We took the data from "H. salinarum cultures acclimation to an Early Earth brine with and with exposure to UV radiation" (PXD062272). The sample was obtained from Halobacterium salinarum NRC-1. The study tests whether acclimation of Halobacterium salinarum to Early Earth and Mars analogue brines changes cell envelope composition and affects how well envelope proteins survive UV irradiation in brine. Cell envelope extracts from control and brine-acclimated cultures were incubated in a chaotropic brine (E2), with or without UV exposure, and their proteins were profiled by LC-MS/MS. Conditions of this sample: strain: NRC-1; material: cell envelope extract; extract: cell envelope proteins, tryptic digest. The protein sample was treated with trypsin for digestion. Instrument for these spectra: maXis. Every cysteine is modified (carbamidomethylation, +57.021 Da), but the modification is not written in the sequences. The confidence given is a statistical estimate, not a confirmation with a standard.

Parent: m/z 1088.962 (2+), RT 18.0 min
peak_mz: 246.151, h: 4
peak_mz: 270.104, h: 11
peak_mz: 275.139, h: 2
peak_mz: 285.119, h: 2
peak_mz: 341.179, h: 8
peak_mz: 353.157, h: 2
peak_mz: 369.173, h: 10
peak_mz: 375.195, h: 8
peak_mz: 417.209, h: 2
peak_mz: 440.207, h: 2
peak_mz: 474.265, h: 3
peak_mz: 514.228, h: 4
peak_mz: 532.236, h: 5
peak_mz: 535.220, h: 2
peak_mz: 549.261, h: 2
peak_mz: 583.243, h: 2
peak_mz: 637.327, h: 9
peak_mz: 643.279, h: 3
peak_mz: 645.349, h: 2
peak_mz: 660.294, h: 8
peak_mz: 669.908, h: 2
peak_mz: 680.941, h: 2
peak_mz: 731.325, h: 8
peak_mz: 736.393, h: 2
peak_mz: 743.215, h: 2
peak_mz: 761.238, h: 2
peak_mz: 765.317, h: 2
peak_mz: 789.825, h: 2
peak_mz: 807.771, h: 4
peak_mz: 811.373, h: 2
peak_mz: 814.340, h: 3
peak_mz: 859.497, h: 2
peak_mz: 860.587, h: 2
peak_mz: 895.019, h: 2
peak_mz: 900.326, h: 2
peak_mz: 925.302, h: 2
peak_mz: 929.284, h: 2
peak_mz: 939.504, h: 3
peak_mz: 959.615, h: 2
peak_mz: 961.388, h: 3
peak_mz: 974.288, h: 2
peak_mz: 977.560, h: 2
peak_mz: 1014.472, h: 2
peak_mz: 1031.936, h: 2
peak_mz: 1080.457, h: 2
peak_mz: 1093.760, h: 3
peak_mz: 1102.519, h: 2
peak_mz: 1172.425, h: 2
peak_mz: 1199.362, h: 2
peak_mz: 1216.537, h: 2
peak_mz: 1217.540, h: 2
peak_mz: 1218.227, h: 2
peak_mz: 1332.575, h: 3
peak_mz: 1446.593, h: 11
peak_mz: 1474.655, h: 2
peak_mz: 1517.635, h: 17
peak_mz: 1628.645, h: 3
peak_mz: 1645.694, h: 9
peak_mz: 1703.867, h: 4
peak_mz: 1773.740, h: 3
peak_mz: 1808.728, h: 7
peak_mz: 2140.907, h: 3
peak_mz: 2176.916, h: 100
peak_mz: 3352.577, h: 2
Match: DPGVYQADDDSYDVYVEAR
P(correct): 0.99
Monoisotopic mass: 2175.9233 Da; Share of listed intensity explained: 76%; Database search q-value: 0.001; Precursor neutral mass: 2175.909 Da
Fragment assignments:
2176.916	parent
1517.635	y13
1446.593	y12
270.104	b3
369.173	b4
1645.694	y14
637.327	y5
731.325	b7
660.294	b6
375.195	y3
341.179	a4
1808.728	y15
532.236	b5
514.228	b5-H2O
246.151	y2
961.388	b9
474.265	y4
814.340	y14-H2O++
1628.645	y14-NH3
643.279	b6-NH3
417.209	internal PGVY
1217.540	y10 isotope
1080.457	parent-NH3++
736.393	y6
1216.537	y10
1014.472	y8